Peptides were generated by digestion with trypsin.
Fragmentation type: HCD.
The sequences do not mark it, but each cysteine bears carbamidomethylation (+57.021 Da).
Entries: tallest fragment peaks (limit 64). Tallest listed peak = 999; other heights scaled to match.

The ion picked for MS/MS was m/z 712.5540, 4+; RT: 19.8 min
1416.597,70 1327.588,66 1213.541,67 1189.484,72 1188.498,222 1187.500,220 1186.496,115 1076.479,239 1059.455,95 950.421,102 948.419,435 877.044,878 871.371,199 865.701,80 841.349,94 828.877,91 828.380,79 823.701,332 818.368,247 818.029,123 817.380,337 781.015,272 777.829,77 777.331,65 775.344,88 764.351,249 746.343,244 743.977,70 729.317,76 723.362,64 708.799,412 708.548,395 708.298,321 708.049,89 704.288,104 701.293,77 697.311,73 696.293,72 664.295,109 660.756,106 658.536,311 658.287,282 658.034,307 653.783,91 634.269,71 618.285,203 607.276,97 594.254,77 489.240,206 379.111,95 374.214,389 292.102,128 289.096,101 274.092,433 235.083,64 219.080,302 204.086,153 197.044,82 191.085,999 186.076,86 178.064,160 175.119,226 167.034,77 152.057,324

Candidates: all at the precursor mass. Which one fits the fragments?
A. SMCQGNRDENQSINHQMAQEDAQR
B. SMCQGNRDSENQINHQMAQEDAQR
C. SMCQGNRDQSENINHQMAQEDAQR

A = SMCQGNRDENQSINHQMAQEDAQR. A count of matched b and y ions gives 22 for A, 19 for B and 19 for C.

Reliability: high
Annotation:
* 191.09 = a(2)
* 877.04 = y(22)+++
* 948.42 = y(8)
* 708.80 = prec-NH3++++ 2nd isotope
* 708.55 = prec-NH3++++ isotope
* 374.21 = y(3)
* 817.38 = y(7)
* 823.70 = y(21)+++
* 708.30 = prec-NH3++++
* 658.54 = y(22)++++ 2nd isotope
* 658.03 = y(22)++++
* 219.08 = b(2)
* 658.29 = y(22)++++ isotope
* 781.02 = y(20)+++
* 764.35 = y(13)++
* 746.34 = y(6)
* 1076.48 = y(9)
* 175.12 = y(1)
* 489.24 = y(4)
* 618.29 = y(5)
* 664.30 = y(11)++
* 660.76 = b(11)++
* 289.10 = CQ internal
* 607.28 = y(10)++
* 1059.46 = y(9)-NH3
* 379.11 = b(3)
* 828.88 = y(14)++ isotope
* 708.05 = prec-H2O++++
* 828.38 = y(14)++
* 701.29 = b(18)+++
* 729.32 = y(6)-NH3
* 743.98 = b(19)+++
* 1213.54 = y(10)
* 1327.59 = y(11)